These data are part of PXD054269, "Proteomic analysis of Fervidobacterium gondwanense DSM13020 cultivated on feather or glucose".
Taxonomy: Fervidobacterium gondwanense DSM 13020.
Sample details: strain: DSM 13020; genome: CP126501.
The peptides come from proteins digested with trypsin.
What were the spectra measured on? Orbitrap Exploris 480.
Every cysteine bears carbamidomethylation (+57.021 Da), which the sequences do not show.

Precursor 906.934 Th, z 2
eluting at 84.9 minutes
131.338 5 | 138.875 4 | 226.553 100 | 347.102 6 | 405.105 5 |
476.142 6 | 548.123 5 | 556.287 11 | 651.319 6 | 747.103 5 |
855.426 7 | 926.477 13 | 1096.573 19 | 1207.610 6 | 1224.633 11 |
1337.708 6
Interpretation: ACDEIQGIAAIDFAYR [strong]
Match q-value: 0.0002
Fragment ions: 347.102 -> b3 | 405.105 -> int CDE | 476.142 -> b4 | 556.287 -> y4 | 855.426 -> y7 | 926.477 -> y8 | 1096.573 -> y10 | 1207.610 -> y11-17 | 1224.633 -> y11 | 1337.708 -> y12